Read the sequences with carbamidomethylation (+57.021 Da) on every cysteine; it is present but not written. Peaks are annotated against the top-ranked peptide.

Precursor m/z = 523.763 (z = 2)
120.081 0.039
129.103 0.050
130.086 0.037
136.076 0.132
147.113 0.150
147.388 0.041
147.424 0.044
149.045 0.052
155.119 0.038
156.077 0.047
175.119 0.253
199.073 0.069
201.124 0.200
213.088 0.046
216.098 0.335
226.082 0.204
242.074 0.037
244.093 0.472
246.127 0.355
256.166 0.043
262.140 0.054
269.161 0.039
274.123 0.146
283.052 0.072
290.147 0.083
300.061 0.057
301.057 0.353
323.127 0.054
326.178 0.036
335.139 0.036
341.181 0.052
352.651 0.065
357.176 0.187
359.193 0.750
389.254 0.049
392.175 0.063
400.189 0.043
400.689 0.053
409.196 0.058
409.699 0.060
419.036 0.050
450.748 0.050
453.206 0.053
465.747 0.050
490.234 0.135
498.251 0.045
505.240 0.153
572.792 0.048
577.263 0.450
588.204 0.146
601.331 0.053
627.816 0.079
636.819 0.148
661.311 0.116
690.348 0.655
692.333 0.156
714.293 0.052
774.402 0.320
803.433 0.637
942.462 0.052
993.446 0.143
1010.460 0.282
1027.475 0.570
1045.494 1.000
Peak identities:
129.103  y1-H2O
130.086  y1-NH3
147.113  y1
216.098  a2
226.082  b2-H2O
244.093  b2
262.140  y2
341.181  y3-H2O
357.176  b3
359.193  y3
490.234  y4
577.263  y5
690.348  y6
803.433  y7
Possible sequences:
- NEILSMPDK [0.99]
Mods: none | Monoisotopic mass: 1045.5114 Da | Explained intensity: 40% | Cleavages seen: 7 of 8 | Neutral mass: 1045.511 Da | Order taken from the database: N1-E2

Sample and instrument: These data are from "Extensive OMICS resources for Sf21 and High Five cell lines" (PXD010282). Species listed for the study: Spodoptera frugiperda and Trichoplusia ni. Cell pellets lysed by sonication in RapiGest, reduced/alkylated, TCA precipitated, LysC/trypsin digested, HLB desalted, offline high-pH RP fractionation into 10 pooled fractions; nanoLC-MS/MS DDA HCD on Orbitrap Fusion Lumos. Recorded for this sample: strain: High Five; material: cells; extract: tryptic peptides, high pH reversed-phase prefractionated; method: MaxQuant Andromeda peak list, HCD FTMS. Peptides were produced with trypsin as the protease. Processing: isotope clusters collapsed and converted to charge 1; other peaks left as measured.